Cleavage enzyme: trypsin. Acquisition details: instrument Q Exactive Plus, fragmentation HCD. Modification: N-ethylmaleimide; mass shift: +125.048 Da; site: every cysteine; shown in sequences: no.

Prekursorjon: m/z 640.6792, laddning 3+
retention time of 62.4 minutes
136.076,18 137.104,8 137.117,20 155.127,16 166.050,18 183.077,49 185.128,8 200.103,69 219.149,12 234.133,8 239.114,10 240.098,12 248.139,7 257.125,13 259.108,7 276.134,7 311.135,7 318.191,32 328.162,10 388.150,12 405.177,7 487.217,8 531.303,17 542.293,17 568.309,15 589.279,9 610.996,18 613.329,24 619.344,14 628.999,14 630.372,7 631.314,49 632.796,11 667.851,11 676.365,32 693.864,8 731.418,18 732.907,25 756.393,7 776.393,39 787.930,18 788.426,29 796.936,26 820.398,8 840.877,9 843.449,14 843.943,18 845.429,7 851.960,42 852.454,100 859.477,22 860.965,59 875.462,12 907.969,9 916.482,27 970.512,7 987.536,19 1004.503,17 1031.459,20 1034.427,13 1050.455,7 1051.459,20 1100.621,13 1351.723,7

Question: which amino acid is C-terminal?
Lysine (K).

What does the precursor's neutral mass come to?
Neutral mass: 1919.016 Da; formula: (m/z − 1.00728) × 3.

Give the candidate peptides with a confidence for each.
AQQQINHLQQTVNVYK[+8.0142], 99%

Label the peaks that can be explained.
155.127 y1 | 318.191 y2 | 531.303 y4 | 630.372 y5 | 731.418 y6 | 859.477 y7 | 987.536 y8 | 1100.621 y9 | 619.344 y10(2+) | 1351.723 y11 | 676.365 y11(2+) | 732.907 y12(2+) | 796.936 y13(2+) | 860.965 y14(2+) | 200.103 b2 | 328.162 b3 | 137.117 y1-H2O | 970.512 y8-NH3 | 667.851 y11-NH3(2+) | 787.930 y13-H2O(2+) | 788.426 y13-NH3(2+) | 851.960 y14-H2O(2+) | 852.454 y14-NH3(2+) | 183.077 b2-NH3 | 311.135 b3-NH3 | 257.125 internal-QQ | 136.076 Imm-Y

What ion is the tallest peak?
Ion: y14-NH3(2+). m/z: 852.454. Corresponds to the last 14 residues (QQINHLQQTVNVYK), charge 2+ after loss of ammonia.

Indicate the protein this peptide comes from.
PTB domain-containing adapter protein ced-6 (ced-6, Q7JUY7), residues 252 to 267.

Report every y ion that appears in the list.
y1, y2, y4, y5, y6, y7, y8, y9, y10, y11, y12, y13 and y14.

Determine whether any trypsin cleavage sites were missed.
Missed sites: 0.